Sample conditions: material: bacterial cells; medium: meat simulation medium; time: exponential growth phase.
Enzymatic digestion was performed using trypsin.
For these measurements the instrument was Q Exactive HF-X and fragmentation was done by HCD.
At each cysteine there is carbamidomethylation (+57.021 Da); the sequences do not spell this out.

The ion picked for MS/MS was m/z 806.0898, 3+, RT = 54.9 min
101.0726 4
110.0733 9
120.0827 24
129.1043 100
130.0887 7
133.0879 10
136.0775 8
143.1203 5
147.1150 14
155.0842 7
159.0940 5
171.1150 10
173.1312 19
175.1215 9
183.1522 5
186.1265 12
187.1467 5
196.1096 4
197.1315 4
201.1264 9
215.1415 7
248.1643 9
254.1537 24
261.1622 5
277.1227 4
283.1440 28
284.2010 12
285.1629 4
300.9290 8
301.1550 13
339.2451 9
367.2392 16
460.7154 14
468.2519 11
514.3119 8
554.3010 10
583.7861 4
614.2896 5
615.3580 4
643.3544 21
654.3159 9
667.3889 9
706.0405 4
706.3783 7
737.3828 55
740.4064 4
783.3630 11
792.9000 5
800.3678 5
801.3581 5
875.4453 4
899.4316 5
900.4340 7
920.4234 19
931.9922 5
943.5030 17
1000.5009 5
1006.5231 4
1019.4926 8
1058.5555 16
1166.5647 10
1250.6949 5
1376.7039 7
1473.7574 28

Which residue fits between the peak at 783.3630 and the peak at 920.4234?
A difference of 137.0604 is observed; it matches histidine (H), residue mass 137.0589.

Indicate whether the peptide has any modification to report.
Modifications to report: none.

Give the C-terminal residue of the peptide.
Residue: lysine (K).

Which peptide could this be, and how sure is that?
DGKPGVIFEPPIFVHEADGYTK
Assignment confidence: high

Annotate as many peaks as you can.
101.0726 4 n/a
110.0733 9 Imm-H
120.0827 24 Imm-F
129.1043 100 y1-H2O
130.0887 7 y1-NH3
133.0879 10 n/a
136.0775 8 Imm-Y
143.1203 5 n/a
147.1150 14 y1
155.0842 7 int. PG
159.0940 5 n/a
171.1150 10 n/a
173.1312 19 n/a
175.1215 9 n/a
183.1522 5 n/a
186.1265 12 int. GK
187.1467 5 n/a
196.1096 4 n/a
197.1315 4 n/a
201.1264 9 n/a
215.1415 7 n/a
248.1643 9 y2
254.1537 24 int. PGV
261.1622 5 int. IF
277.1227 4 int. FE
283.1440 28 b3-H2O
284.2010 12 n/a
285.1629 4 n/a
300.9290 8 n/a
301.1550 13 b3
339.2451 9 n/a
367.2392 16 int. PGVI
460.7154 14 y8^2
468.2519 11 y4
514.3119 8 int. PGVIF
554.3010 10 b6
583.7861 4 y10^2
614.2896 5 n/a
615.3580 4 n/a
643.3544 21 int. PGVIFE
654.3159 9 y6
667.3889 9 b7
706.0405 4 y19^3
706.3783 7 y19^3 13C
737.3828 55 y13^2
740.4064 4 b14-NH3^2
783.3630 11 y7
792.9000 5 y14-H2O^2
800.3678 5 n/a
801.3581 5 n/a
875.4453 4 y15^2
899.4316 5 n/a
900.4340 7 n/a
920.4234 19 y8
931.9922 5 n/a
943.5030 17 b9
1000.5009 5 n/a
1006.5231 4 n/a
1019.4926 8 y9
1058.5555 16 y19^2
1166.5647 10 y10
1250.6949 5 b12
1376.7039 7 y12
1473.7574 28 y13